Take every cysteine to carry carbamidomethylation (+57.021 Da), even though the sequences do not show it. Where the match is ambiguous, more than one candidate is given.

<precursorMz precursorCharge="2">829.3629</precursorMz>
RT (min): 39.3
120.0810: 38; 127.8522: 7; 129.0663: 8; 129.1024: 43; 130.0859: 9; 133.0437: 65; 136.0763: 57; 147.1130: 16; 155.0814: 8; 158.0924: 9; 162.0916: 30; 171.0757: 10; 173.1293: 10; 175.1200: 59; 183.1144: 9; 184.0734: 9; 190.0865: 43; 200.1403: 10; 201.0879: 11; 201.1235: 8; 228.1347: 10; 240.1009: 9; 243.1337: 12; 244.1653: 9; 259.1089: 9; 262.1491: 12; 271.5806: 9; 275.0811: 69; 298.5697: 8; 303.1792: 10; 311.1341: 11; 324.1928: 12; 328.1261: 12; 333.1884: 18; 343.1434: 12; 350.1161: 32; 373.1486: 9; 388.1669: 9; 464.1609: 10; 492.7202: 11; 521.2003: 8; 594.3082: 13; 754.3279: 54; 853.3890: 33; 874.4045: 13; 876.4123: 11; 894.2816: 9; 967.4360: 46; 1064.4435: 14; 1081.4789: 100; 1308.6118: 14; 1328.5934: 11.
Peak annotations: 175.1200 y1+, 262.1491 y2+, 333.1884 y3+, 594.3082 y5+, 754.3279 y6+, 853.3890 y7+, 967.4360 y8+, 1081.4789 y9+, 1308.6118 y11+, 190.0865 b1+, 350.1161 b2+, 464.1609 b3+, 1064.4435 b8+, 158.0924 y1-NH3+, 162.0916 a1+, 200.1403 internal NI-CO, 228.1347 internal NI, 275.0811 internal CN, 388.1669 internal CNI, 120.0810 F immonium, 133.0437 C(cam) immonium
Top candidate: [Acetyl]-FCNINNVCNFASR (prob. 0.99)
PTMs: acetylation on the N-terminus
Chemical formula: C69H104N22O22S2
Monoisotopic mass: 1656.7137 Da
Precursor error: -1.5 ppm

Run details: The specimen is from Homo sapiens. Recorded for this sample: run type: fraction series; material: post-mortem brain tissue; clinical group: dementia; fraction: ERLIC fraction 06. Fragmentation mode: HCD.